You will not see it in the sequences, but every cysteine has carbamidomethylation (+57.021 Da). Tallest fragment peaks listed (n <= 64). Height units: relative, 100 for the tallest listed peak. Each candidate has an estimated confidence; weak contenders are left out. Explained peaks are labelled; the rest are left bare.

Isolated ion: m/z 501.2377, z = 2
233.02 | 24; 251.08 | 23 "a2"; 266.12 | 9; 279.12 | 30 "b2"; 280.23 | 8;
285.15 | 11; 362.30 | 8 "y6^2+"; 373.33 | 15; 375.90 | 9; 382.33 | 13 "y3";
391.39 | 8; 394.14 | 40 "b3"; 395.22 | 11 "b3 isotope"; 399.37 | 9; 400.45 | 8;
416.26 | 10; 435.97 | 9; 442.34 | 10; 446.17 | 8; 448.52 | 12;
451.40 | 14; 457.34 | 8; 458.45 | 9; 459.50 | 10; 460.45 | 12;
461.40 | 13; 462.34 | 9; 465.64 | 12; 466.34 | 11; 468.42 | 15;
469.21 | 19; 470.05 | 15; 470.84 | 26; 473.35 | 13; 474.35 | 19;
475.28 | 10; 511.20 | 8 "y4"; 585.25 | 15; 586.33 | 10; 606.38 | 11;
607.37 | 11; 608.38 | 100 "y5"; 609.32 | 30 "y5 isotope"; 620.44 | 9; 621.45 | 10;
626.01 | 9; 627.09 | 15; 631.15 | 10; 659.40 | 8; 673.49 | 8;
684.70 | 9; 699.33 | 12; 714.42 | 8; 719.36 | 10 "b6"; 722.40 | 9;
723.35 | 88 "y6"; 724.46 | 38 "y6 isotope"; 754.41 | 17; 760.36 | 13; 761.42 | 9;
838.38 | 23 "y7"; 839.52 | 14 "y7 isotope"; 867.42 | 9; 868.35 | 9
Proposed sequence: YDDPEVQK[Label:13C(6)15N(2)]
Posterior probability: 0.99
Precursor error: +1.6 ppm
Intensity explained: 43%
Bond coverage: 6 of 7
Organism: Homo sapiens
Observed mass: 1000.461 Da

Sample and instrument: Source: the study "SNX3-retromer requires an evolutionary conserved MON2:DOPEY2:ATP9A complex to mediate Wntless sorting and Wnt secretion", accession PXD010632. Sample species: Homo sapiens. Sample details: strain: RPE-1; material: cell lysate; extract: GFP nanotrap immunoprecipitation; silac channels: GFP (light), GFP-SNX3 (medium), GFP-SNX12 (heavy). The proteins were cleaved with trypsin. Acquisition: CID on LTQ Orbitrap Velos. Low-resolution MS/MS; allow 0.5 m/z on fragment masses.